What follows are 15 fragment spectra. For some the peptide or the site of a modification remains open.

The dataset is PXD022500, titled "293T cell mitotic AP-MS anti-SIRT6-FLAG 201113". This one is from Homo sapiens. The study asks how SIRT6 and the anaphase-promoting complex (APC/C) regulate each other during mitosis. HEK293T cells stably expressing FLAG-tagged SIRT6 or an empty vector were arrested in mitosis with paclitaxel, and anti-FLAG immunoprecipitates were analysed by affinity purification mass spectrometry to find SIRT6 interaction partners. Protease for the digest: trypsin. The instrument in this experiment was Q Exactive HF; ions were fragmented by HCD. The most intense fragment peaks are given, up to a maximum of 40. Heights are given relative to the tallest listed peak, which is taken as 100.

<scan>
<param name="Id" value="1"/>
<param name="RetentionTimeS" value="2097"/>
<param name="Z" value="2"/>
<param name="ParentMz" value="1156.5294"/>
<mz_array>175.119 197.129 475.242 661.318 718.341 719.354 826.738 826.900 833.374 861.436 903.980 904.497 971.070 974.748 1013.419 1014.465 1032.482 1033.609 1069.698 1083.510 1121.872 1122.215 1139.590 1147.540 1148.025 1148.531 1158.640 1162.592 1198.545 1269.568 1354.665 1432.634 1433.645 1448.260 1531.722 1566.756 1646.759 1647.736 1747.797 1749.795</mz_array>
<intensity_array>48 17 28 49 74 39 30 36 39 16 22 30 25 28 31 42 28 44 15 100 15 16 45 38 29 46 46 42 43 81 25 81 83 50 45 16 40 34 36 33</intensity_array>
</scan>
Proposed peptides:
- FTTSQTDVYADHLD[Carbamidomethyl]WHYR: 0.60
- FTTSQTDVYADHLDWH[Carbamidomethyl]YR: 0.05
- FTTSQTDVYADH[Carbamidomethyl]LDWHYR: 0.05
- something else: 0.30
Peak identities, taking the likeliest candidate:
175.119,y1
475.242,y3
661.318,y4
833.374,y5
1032.482,y16^2
1083.510,y7
1148.025,precursor-NH3^2
1148.531,precursor-NH3^2 isotope
1198.545,y8
1269.568,y9
1432.634,y10
1433.645,y10 isotope
1531.722,y11
1646.759,y12
1747.797,y13

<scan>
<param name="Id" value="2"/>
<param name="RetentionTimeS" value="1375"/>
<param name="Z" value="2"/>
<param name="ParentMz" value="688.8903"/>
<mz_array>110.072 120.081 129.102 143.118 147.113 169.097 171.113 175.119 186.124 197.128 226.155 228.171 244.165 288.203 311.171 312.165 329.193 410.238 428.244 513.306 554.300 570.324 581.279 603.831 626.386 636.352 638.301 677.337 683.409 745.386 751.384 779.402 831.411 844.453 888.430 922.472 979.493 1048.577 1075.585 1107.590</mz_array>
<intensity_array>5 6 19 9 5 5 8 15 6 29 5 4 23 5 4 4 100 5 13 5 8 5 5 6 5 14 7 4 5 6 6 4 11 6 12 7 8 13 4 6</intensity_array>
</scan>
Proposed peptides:
- GIVKDIIH[Carbamidomethyl]DPGR: 0.50
- GIVKDIIHD[Carbamidomethyl]PGR: 0.20
- GIVK[Carbamidomethyl]DIIHDPGR: 0.05
- something else: 0.25
Peak identities, taking the likeliest candidate:
110.072,H immonium
143.118,a2
171.113,b2
175.119,y1
228.171,internal VK
312.165,y3-NH3
329.193,y3
513.306,b5
554.300,y9^2
603.831,y10^2
626.386,b6
638.301,y5
751.384,y6
979.493,y8
1048.577,b9
1107.590,y9

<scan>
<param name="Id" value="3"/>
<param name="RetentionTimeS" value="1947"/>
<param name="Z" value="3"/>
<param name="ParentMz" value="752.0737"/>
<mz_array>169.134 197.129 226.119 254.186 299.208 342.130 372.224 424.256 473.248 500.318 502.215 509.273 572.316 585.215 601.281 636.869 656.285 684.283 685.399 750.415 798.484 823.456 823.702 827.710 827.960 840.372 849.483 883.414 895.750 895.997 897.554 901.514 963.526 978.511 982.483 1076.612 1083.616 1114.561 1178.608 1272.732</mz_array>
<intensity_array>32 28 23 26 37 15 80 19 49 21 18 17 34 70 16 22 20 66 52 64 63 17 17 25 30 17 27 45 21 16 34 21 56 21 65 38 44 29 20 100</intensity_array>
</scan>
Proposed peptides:
- LK[Carbamidomethyl]PDEGGEVPVLNVSYKPQK: 0.30
- [Carbamidomethyl]-LKPDEGGEVPVLNVSYKPQK: 0.10
- something else: 0.60
Peak identities, taking the likeliest candidate:
169.134,internal VP-CO
197.129,internal VP
226.119,internal PQ
299.208,b2
342.130,internal PDE
372.224,y3
424.256,internal PVLN
500.318,y4
585.215,internal PDEGGE
636.869,y11^2
750.415,y6
849.483,y7
883.414,b8
963.526,y8
978.511,y18^2
982.483,b9
1076.612,y9
1178.608,b11
1272.732,y11

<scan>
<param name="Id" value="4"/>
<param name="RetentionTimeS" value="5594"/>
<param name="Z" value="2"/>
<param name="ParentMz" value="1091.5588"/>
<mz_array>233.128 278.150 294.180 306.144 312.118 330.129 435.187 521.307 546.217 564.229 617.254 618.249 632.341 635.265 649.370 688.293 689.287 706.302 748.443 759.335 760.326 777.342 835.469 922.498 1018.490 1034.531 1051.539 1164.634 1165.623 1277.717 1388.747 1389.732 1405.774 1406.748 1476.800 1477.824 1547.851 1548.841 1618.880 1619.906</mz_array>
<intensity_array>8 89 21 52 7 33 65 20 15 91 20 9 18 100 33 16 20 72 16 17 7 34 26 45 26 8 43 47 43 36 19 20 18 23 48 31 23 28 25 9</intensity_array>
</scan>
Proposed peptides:
- [Carbamidomethyl]-TFEEAAAQLLESSVQNLFK: 0.45
- something else: 0.55
Peak identities:
278.150,a2
294.180,y2
306.144,b2
312.118,internal EEA-H2O
330.129,internal EEA
435.187,b3
521.307,y4
546.217,b4-H2O
564.229,b4
617.254,b5-H2O
632.341,y5-NH3
635.265,b5
649.370,y5
688.293,b6-H2O
706.302,b6
748.443,y6
759.335,b7-H2O
777.342,b7
835.469,y7
922.498,y8
1018.490,b9
1034.531,y9-NH3
1051.539,y9
1164.634,y10
1277.717,y11
1388.747,y12-NH3
1405.774,y12
1476.800,y13
1547.851,y14
1548.841,y14 isotope
1618.880,y15

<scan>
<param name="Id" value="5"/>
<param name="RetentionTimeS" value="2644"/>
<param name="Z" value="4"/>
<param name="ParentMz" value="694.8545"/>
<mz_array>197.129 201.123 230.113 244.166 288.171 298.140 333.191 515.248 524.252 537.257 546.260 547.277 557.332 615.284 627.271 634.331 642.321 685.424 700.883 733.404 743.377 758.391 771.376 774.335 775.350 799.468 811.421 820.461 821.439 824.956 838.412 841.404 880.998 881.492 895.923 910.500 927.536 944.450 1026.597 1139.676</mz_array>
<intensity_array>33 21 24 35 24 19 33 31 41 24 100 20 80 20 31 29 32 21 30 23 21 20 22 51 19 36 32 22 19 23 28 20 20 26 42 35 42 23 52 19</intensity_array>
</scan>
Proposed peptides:
- FK[Carbamidomethyl]PVIGTWDC[Carbamidomethyl]DTC[Carbamidomethyl]LVQNKPEAIK: 0.50
- [Carbamidomethyl]-FKPVIGTWDC[Carbamidomethyl]DTC[Carbamidomethyl]LVQNKPEAIK: 0.20
- something else: 0.30
Peak identities, taking the likeliest candidate:
298.140,internal PEA
333.191,b2
557.332,y5
685.424,y6
700.883,y12^2
758.391,y13^2
799.468,y7
838.412,y14^2
895.923,y15^2
910.500,y8-NH3
927.536,y8
1026.597,y9
1139.676,y10

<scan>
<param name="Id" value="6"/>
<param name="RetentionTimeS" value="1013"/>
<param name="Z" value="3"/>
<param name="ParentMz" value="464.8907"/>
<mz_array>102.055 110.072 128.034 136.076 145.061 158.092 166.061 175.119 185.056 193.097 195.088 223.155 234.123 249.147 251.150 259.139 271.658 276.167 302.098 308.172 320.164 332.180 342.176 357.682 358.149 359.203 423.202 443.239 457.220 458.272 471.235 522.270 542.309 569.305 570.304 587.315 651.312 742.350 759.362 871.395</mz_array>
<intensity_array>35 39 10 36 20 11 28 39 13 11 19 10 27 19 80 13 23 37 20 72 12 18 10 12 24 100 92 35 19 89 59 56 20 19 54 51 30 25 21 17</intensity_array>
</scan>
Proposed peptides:
- IHGYVD[Carbamidomethyl]EVM[Oxidation]TR: 0.75
- something else: 0.25
Peak identities:
102.055,E immonium
110.072,H immonium
136.076,Y immonium
158.092,y1-NH3
175.119,y1
195.088,internal HG
223.155,a2
251.150,b2
259.139,y2-NH3
276.167,y2
302.098,internal D[Carbamidomethyl]E
308.172,b3
358.149,internal HGY
359.203,y3-CH4SO
423.202,y3
443.239,a4
457.220,internal HGYV
458.272,y4-CH4SO
471.235,b4
522.270,y4
542.309,a5
570.304,b5
587.315,y5-CH4SO
651.312,y5
742.350,b6
759.362,y6-CH4SO
871.395,b7

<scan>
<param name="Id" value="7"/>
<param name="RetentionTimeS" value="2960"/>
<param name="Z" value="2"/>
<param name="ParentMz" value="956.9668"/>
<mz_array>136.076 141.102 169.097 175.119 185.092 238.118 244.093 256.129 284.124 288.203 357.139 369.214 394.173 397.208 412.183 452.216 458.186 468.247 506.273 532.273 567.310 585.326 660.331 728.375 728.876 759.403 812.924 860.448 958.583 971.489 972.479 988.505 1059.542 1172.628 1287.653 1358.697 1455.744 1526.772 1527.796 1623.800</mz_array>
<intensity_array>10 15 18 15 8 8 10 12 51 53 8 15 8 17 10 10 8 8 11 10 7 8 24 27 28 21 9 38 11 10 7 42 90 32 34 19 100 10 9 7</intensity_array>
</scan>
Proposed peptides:
- [Formyl]-SSSPAPADIAQTVQEDLR: 0.20
- SS[Formyl]SPAPADIAQTVQEDLR: 0.15
- SSS[Formyl]PAPADIAQTVQEDLR: 0.15
- S[Formyl]SSPAPADIAQTVQEDLR: 0.15
- something else: 0.35
Peak identities, taking the likeliest candidate:
141.102,internal PA-CO
169.097,internal PA
175.119,y1
185.092,internal SP
238.118,internal SPA-H2O
256.129,internal SPA
284.124,internal PAD
288.203,y2
397.208,internal PADI
452.216,internal PAPAD
458.186,b5
468.247,internal PADIA
532.273,y4
660.331,y5
728.375,y13^2
728.876,y13^2 isotope
759.403,y6
860.448,y7
988.505,y8
1059.542,y9
1172.628,y10
1287.653,y11
1358.697,y12
1455.744,y13
1526.772,y14

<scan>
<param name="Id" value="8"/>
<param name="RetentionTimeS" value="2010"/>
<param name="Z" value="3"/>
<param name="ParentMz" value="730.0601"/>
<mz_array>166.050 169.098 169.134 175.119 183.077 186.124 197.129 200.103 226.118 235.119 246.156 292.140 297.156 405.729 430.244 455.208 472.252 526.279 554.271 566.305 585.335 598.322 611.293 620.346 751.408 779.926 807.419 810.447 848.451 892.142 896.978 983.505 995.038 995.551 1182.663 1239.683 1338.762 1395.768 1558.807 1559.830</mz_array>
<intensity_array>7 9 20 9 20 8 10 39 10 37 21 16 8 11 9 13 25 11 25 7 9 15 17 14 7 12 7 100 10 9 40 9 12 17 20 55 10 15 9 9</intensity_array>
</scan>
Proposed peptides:
- AQPVPHYGVPFK[Carbamidomethyl]PQIPEAR: 0.75
- something else: 0.25
Peak identities:
169.134,internal PV-CO
175.119,y1
183.077,b2-NH3
197.129,internal PV
200.103,b2
226.118,internal QP
235.119,internal PH
246.156,y2
297.156,b3
405.729,y7^2
430.244,internal PFK[Carbamidomethyl]
472.252,y4
554.271,internal PHYGV
585.335,y5
620.346,y10^2
779.926,y13^2
810.447,y7
848.451,y14^2
896.978,y15^2
995.038,y17^2
1239.683,y10
1338.762,y11
1395.768,y12

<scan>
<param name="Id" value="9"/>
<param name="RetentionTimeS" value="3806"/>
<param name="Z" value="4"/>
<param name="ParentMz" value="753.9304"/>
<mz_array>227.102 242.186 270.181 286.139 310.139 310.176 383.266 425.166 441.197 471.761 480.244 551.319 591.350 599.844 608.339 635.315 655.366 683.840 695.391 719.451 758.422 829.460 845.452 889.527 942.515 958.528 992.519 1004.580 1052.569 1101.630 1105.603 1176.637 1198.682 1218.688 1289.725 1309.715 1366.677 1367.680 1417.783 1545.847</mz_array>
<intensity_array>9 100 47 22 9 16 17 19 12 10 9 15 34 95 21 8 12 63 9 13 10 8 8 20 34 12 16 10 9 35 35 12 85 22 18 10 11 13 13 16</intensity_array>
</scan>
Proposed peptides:
- [Carbamidomethyl]-VLLFSLPHPEALLAQQPPDAVKPAIYK: 0.40
- something else: 0.60
Peak identities:
227.102,internal PE
242.186,a2
270.181,b2
286.139,internal DAV
310.139,internal PPD
310.176,y2
383.266,b3
480.244,internal PPDAV
551.319,y10^2
591.350,y5
599.844,y11^2
608.339,internal PPDAVK
655.366,y12-NH3^2
719.451,y6
1004.580,y9
1101.630,y10
1198.682,y11
1309.715,y12-NH3

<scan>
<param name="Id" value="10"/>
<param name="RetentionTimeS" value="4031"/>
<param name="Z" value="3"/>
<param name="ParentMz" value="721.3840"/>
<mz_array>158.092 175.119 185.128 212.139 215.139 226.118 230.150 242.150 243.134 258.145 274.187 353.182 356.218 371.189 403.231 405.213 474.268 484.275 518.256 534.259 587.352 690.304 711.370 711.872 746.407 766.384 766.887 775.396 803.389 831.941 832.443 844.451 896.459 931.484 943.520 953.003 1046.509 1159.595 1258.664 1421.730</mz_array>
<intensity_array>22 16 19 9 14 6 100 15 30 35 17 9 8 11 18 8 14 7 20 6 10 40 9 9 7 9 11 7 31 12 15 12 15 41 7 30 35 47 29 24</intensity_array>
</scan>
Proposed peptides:
- [Carbamidomethyl]-TVLELQYVLDKLGDDEVR: 0.55
- something else: 0.45
Peak identities:
158.092,y1-NH3
175.119,y1
215.139,internal LE-CO
230.150,a2
242.150,internal LQ
243.134,internal LE
258.145,b2
274.187,y2
353.182,internal ELQ-H2O
356.218,internal LEL
371.189,internal ELQ
403.231,y3
405.213,internal LQY
484.275,internal LELQ
518.256,y4
534.259,internal ELQY
690.304,y6
711.370,y12^2
711.872,y12^2 isotope
766.384,y13-H2O^2
766.887,y13-NH3^2
775.396,y13^2
803.389,y7
831.941,y14^2
832.443,y14^2 isotope
896.459,y15^2
931.484,y8
953.003,y16^2
1046.509,y9
1159.595,y10
1258.664,y11
1421.730,y12

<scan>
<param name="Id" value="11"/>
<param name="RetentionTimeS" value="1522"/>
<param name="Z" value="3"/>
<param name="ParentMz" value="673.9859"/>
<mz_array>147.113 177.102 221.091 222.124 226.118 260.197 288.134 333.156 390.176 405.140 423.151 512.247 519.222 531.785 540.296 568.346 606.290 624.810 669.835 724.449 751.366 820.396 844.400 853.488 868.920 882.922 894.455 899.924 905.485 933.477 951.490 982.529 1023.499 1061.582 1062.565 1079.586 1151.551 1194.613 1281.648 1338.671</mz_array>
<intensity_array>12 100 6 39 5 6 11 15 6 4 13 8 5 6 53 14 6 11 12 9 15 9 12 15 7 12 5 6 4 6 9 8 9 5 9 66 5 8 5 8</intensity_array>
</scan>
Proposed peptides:
- [Carbamidomethyl]-FQGEYGSDPEERPPNLK: 0.70
- something else: 0.30
Peak identities:
147.113,y1
177.102,a1
221.091,internal YG
260.197,y2
333.156,b2
390.176,b3
423.151,internal YGSD
512.247,internal PEER
519.222,b4
531.785,y9-NH3^2
540.296,y9^2
568.346,y5
669.835,y12^2
724.449,y6
751.366,y13^2
844.400,y15^2
853.488,y7
899.924,y16-NH3^2
982.529,y8
1061.582,y9-H2O
1062.565,y9-NH3
1079.586,y9
1194.613,y10
1281.648,y11
1338.671,y12

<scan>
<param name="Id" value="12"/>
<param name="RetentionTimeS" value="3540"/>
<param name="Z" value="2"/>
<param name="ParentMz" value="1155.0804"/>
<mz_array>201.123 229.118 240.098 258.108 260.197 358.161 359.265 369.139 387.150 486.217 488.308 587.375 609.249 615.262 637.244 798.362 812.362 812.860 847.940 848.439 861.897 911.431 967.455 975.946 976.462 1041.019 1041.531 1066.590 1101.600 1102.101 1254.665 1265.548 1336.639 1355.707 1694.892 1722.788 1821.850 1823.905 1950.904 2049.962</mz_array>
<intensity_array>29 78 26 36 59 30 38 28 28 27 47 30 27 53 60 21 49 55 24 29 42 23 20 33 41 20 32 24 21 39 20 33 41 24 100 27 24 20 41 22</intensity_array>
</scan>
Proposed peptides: none found

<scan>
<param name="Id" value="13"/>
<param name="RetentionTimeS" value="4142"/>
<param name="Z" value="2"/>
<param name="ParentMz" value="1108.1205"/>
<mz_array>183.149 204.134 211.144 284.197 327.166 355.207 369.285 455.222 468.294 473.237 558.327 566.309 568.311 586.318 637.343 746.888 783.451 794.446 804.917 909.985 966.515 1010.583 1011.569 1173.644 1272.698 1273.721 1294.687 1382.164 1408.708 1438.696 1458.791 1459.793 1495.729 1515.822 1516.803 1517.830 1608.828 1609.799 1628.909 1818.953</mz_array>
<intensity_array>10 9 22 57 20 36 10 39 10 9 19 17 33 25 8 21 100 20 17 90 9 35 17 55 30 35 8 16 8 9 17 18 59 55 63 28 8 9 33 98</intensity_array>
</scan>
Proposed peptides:
- TAATAGIIGWVYGGIPAFIHAK as its M+1 isotope: 0.90
Mods: none | Formula: C106H160N26O26 | Calculated monoisotopic mass: 2213.1997 Da
Peak identities:
183.149,internal IP-CO
211.144,internal IP
284.197,internal GII
327.166,b4-H2O
355.207,y3
455.222,b6-H2O
468.294,y4
473.237,b6
558.327,a7
566.309,internal PAFIH
568.311,b7-H2O
586.318,b7
637.343,internal PAFIHA
783.451,y7
1010.583,y10
1173.644,y11
1272.698,y12
1458.791,y13
1459.793,y13 isotope
1515.822,y14
1628.909,y15

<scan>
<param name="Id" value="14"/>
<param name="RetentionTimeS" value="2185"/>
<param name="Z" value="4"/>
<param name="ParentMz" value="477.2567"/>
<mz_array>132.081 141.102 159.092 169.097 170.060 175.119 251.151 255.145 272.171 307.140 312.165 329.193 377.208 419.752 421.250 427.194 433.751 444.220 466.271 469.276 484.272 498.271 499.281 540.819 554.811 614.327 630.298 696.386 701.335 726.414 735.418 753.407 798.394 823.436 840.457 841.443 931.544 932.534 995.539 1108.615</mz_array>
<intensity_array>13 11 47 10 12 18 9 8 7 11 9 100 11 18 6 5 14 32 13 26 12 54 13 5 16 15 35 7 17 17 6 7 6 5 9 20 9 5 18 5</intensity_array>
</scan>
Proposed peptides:
- [Carbamidomethyl]-LM[Oxidation]KHLGLEIPAWDGPR: 0.25
- LM[Oxidation]KH[Carbamidomethyl]LGLEIPAWDGPR: 0.25
- LM[Oxidation]K[Carbamidomethyl]HLGLEIPAWDGPR: 0.20
- something else: 0.30
Peak identities, taking the likeliest candidate:
141.102,internal PA-CO
159.092,W immonium
169.097,internal PA
175.119,y1
251.151,internal HL
255.145,y2-NH3
272.171,y2
307.140,y5-NH3^2
312.165,y3-NH3
329.193,y3
377.208,b6^2
427.194,y4-NH3
433.751,b7^2
444.220,y4
498.271,b8^2
554.811,b9^2
630.298,y5
696.386,b5
701.335,y6
753.407,b6
798.394,y7
995.539,b8
1108.615,b9

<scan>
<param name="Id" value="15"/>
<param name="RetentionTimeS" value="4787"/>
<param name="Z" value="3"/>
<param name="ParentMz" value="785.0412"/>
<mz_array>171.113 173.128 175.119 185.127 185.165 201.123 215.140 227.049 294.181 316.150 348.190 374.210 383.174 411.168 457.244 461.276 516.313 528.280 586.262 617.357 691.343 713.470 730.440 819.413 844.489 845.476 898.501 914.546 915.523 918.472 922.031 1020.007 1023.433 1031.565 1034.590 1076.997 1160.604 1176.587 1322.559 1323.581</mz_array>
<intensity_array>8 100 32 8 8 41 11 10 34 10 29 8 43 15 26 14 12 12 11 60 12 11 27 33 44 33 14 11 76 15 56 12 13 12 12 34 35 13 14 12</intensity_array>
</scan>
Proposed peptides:
- TVDLQDAEEAVELVQYAYFK and a sodium ion in place of a proton (+21.982 Da), position not fixed by the fragments: 0.90
Peak identities:
173.128,a2
201.123,b2
294.181,y2
316.150,b3
457.244,y3
528.280,y4
691.343,y5
819.413,y6
918.472,y7
1023.433,b9
1031.565,y8
1076.997,y18^2
1160.604,y9
1322.559,b12